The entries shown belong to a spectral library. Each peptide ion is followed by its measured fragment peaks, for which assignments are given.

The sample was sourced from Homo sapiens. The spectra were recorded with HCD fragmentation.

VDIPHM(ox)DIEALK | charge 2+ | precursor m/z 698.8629
[110.071, 12] (imm(H))
[120.081, 1]
[129.102, 16] (y1-H2O)
[130.086, 9] (y1-NH3)
[136.076, 2]
[147.113, 21] (y1)
[154.580, 1]
[166.061, 12]
[175.119, 4]
[187.107, 3] (a2)
[201.123, 2]
[207.124, 3] (internal PH-CO)
[208.571, 1]
[213.992, 2]
[215.103, 18] (b2)
[223.155, 2]
[230.011, 3]
[234.124, 5]
[235.119, 21] (internal PH)
[251.150, 16]
[255.020, 2]
[260.197, 5] (y2)
[264.980, 14]
[284.010, 8]
[306.991, 28]
[312.158, 2]
[313.024, 4]
[331.234, 8] (y3)
[346.051, 2]
[382.160, 2]
[386.991, 2]
[411.989, 2]
[420.226, 2]
[454.747, 16] (y8-CH4SO++)
[459.740, 5]
[486.744, 30] (y8++)
[491.737, 4]
[497.180, 4] (internal PHM(ox)D)
[503.272, 29] (y9-CH4SO++)
[526.266, 4] (y9-H2O++)
[528.302, 3]
[535.271, 100] (y9++)
[559.814, 10] (y10-CH4SO++)
[562.283, 3]
[562.777, 3]
[571.288, 4]
[573.359, 4] (y5)
[585.281, 4]
[591.814, 12] (y10++)
[618.819, 11]
[627.824, 14]
[632.817, 4]
[642.334, 3]
[666.863, 17] (precursor-CH4SO++)
[688.385, 5] (y6)
[739.306, 4] (internal PHM(ox)DIE)
[771.430, 14] (y7-CH4SO)
[810.341, 9]
[835.421, 14] (y7)
[859.428, 4]
[908.480, 9] (y8-CH4SO)
[923.434, 8]
[972.482, 11] (y8)
[1004.502, 3]
[1005.527, 32]
[1032.506, 3]
[1066.497, 4] (b9)
[1069.536, 27] (y9)
[1073.534, 4] (b10-CH4SO)
[1117.582, 9]
[1137.523, 7] (b10)
[1145.580, 4]
[1375.498, 3]
[1395.563, 3]
Confidence in the match: 99%

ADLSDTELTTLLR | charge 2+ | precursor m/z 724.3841
[101.071, 8]
[102.055, 6] (imm(E))
[104.053, 3]
[110.071, 10]
[115.086, 3]
[120.081, 22]
[129.102, 22]
[130.086, 8]
[136.075, 17]
[141.065, 11]
[143.117, 6]
[147.112, 16]
[157.133, 36]
[159.076, 16] (a2)
[159.091, 6]
[169.133, 3]
[171.113, 12]
[173.128, 20] (internal LS-CO)
[175.119, 35] (y1)
[183.112, 3] (internal LS-H2O)
[183.149, 3]
[185.091, 3]
[185.128, 19]
[187.071, 23] (b2)
[199.107, 7]
[199.180, 9]
[201.123, 33] (internal LS)
[203.066, 3] (internal SD)
[213.087, 5] (internal TE-H2O)
[215.139, 5] (internal LT)
[216.097, 7]
[217.081, 5] (internal DT)
[227.101, 5]
[228.133, 3]
[229.119, 11] (internal DL)
[231.097, 5] (internal TE)
[242.149, 11]
[244.093, 3]
[244.165, 5]
[254.150, 5]
[258.141, 4]
[270.108, 3]
[272.160, 7] (a3)
[283.176, 5]
[288.202, 14] (y2)
[298.138, 9] (internal DLS-H2O)
[300.154, 20] (b3)
[311.170, 5]
[316.150, 11] (internal DLS)
[329.184, 6]
[341.181, 3]
[342.161, 3]
[344.146, 4]
[369.176, 8] (b4-H2O)
[373.208, 26]
[387.186, 10] (b4)
[401.286, 9] (y3)
[454.228, 3]
[484.203, 5] (b5-H2O)
[502.333, 16] (y4)
[517.269, 6]
[520.281, 9]
[521.275, 8]
[522.285, 7] (y9-H2O++)
[546.235, 3]
[556.800, 5]
[588.310, 7]
[589.303, 6]
[603.382, 44] (y5)
[617.278, 3]
[660.345, 6]
[687.365, 7]
[700.390, 9]
[716.466, 50] (y6)
[735.470, 3]
[743.409, 3]
[746.401, 3]
[762.420, 5]
[818.406, 7]
[819.418, 10]
[845.508, 40] (y7)
[846.499, 9]
[875.497, 11]
[876.515, 9]
[886.521, 7]
[946.554, 60] (y8)
[975.572, 5]
[1004.485, 3]
[1005.502, 16]
[1043.551, 9]
[1061.583, 57] (y9)
[1103.578, 6]
[1104.583, 8]
[1118.593, 4]
[1130.598, 15] (y10-H2O)
[1131.586, 3] (y10-NH3)
[1148.612, 100] (y10)
[1261.694, 13] (y11)
[1262.688, 16] (y11 13C)
[1263.666, 3]
Confidence in the match: 99%

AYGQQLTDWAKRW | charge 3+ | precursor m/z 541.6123
[129.066, 4]
[129.103, 10]
[130.065, 3]
[130.087, 6]
[136.076, 90] (imm(Y))
[141.066, 3]
[147.113, 10]
[152.035, 2]
[159.078, 1]
[159.092, 8] (imm(W))
[169.061, 9]
[186.088, 20] (internal GQ)
[197.129, 2]
[200.138, 1]
[207.113, 100] (a2)
[214.156, 5] (internal QL-CO)
[215.139, 1]
[221.092, 3]
[235.108, 21] (b2)
[240.099, 4]
[242.151, 3] (internal QL)
[244.130, 1]
[257.125, 2] (internal QQ)
[262.141, 14]
[284.011, 5]
[292.131, 4] (b3)
[297.120, 8]
[302.114, 1]
[309.157, 3]
[314.147, 17] (internal GQQ)
[325.190, 2] (internal QLT-H2O)
[326.172, 1]
[343.200, 3] (internal QLT)
[349.151, 3]
[361.209, 12]
[373.713, 7] (y5++)
[382.211, 1]
[399.237, 2]
[403.163, 1] (b4-NH3)
[410.206, 2]
[420.189, 2] (b4)
[427.233, 4] (internal GQQL)
[431.226, 3] (y6++)
[438.570, 2]
[453.977, 2]
[454.984, 3]
[458.233, 2] (internal QLTD)
[471.296, 3]
[474.198, 4]
[477.213, 2] (internal YGQQ)
[481.752, 10] (y7++)
[485.288, 2]
[489.304, 11] (y3)
[496.999, 4]
[512.260, 3]
[518.272, 3]
[521.265, 4]
[528.280, 2]
[538.294, 6] (y8++)
[548.252, 1] (b5)
[560.343, 13] (y4)
[584.304, 1]
[584.808, 2]
[593.320, 14] (y9-H2O++)
[593.814, 25] (y9-NH3++)
[600.319, 4]
[602.325, 10] (y9++)
[623.320, 3]
[657.351, 6] (y10-H2O++)
[657.841, 12] (y10-NH3++)
[666.355, 2] (y10++)
[668.839, 4]
[677.345, 6]
[685.861, 2] (y11-H2O++)
[686.354, 11] (y11-NH3++)
[694.865, 44] (y11++)
[698.315, 1]
[701.362, 4] (b12-NH3++)
[715.348, 3]
[746.421, 19] (y5)
[776.399, 8] (y12++)
[779.406, 7]
[814.448, 2]
[816.396, 3]
[817.387, 2]
[861.448, 19] (y6)
[892.497, 2]
[893.487, 2]
[944.483, 3] (y7-H2O)
[962.497, 37] (y7)
[1040.508, 2]
[1057.556, 3]
[1058.545, 2] (y8-NH3)
[1075.578, 21] (y8)
[1127.594, 3]
[1185.637, 2] (y9-H2O)
[1186.613, 7] (y9-NH3)
[1203.643, 7] (y9)
[1204.631, 4]
[1242.618, 3]
Confidence in the match: 90%

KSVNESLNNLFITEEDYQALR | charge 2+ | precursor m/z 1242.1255
[101.072, 3] (imm(Q))
[110.072, 4]
[120.081, 3] (imm(F))
[129.103, 12]
[136.076, 11] (imm(Y))
[147.113, 4]
[175.120, 33] (y1)
[204.087, 3]
[222.489, 8]
[222.506, 13]
[222.517, 4]
[222.527, 4]
[228.135, 3] (internal LN)
[235.145, 3]
[244.094, 9] (internal NE)
[263.140, 4]
[279.182, 7]
[288.204, 10] (y2)
[301.151, 3] (internal SVN)
[313.115, 3] (internal NES-H2O)
[315.203, 9] (b3)
[317.219, 4]
[331.126, 3] (internal NES)
[342.178, 3] (internal LNN)
[359.242, 16] (y3)
[384.226, 3]
[390.204, 3]
[392.182, 5]
[412.220, 15] (b4-NH3)
[412.322, 10]
[429.247, 4] (b4)
[430.195, 5] (internal SVNE)
[442.296, 3]
[460.308, 16]
[487.301, 15] (y4)
[530.292, 3] (a5)
[540.281, 3] (b5-H2O)
[541.264, 9] (b5-NH3)
[558.288, 18] (b5)
[565.260, 4]
[579.384, 8]
[611.374, 5]
[627.312, 8] (b6-H2O)
[627.367, 44]
[645.322, 15] (b6)
[645.379, 3]
[650.364, 66] (y5)
[678.344, 3]
[723.368, 8]
[730.412, 10] (a7)
[740.393, 8] (b7-H2O)
[758.409, 20] (b7)
[765.394, 18] (y6)
[769.483, 12]
[788.452, 3]
[837.418, 4]
[843.477, 4]
[855.425, 3] (b8-NH3)
[872.449, 17] (b8)
[894.432, 24] (y7)
[969.468, 8] (b9-NH3)
[986.491, 17] (b9)
[1005.473, 4] (y8-H2O)
[1023.477, 21] (y8)
[1054.563, 4]
[1065.524, 4]
[1071.579, 4] (a10)
[1082.547, 12] (b10-NH3)
[1099.581, 28] (b10)
[1106.501, 3] (y9-H2O)
[1124.525, 100] (y9)
[1179.093, 3]
[1207.667, 19]
[1221.100, 3]
[1224.613, 11]
[1233.121, 20] (precursor-H2O++)
[1233.619, 62] (precursor-NH3++)
[1237.455, 4]
[1237.609, 68] (y10)
[1246.651, 19] (b11)
[1252.620, 3]
[1267.550, 3]
[1342.703, 4] (b12-NH3)
[1359.729, 21] (b12)
[1366.671, 3] (y11-H2O)
[1384.680, 83] (y11)
[1460.775, 5] (b13)
[1497.768, 29] (y12)
[1595.797, 3]
[1611.805, 31] (y13)
[1646.749, 3]
[1708.821, 3] (y14-NH3)
[1725.854, 30] (y14)
[1822.845, 3]
[1833.885, 7] (b16)
[1838.941, 15] (y15)
[1840.918, 5]
[1925.961, 17] (y16)
[2055.007, 8] (y17)
[2169.036, 4] (y18)
Confidence in the match: 99%

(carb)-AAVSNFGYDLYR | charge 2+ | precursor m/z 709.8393
[115.050, 52] (b1)
[115.087, 4]
[119.462, 2]
[120.081, 41] (imm(F))
[129.102, 4]
[136.076, 7] (imm(Y))
[143.081, 3]
[143.118, 4] (internal AV-CO)
[158.093, 15] (a2)
[171.113, 2] (internal AV)
[175.119, 26] (y1)
[181.272, 2]
[183.055, 10]
[186.087, 100] (b2)
[187.107, 4] (internal VS)
[197.130, 2]
[202.081, 9] (internal SN)
[240.135, 3]
[244.165, 11]
[257.159, 18] (a3)
[260.173, 2]
[262.117, 3] (internal NF)
[267.148, 16] (b3-H2O)
[285.155, 23] (b3)
[321.156, 9] (y2-NH3)
[338.181, 9] (y2)
[349.150, 3] (internal SNF)
[354.176, 6] (b4-H2O)
[372.188, 3] (b4)
[451.265, 28] (y3)
[524.212, 2]
[549.263, 2] (y4-NH3)
[558.693, 2]
[566.288, 10] (y4)
[574.191, 2]
[628.282, 2]
[729.353, 4] (y5)
[740.073, 3]
[769.347, 3] (y6-NH3)
[786.375, 30] (y6)
[796.353, 7]
[895.420, 4]
[933.451, 16] (y7)
[934.443, 9]
[1030.446, 3] (y8-NH3)
[1035.653, 2]
[1047.477, 12] (y8)
[1110.390, 2]
[1117.496, 13] (y9-NH3)
[1118.479, 7]
[1134.520, 44] (y9)
[1136.510, 7]
Confidence in the match: 99%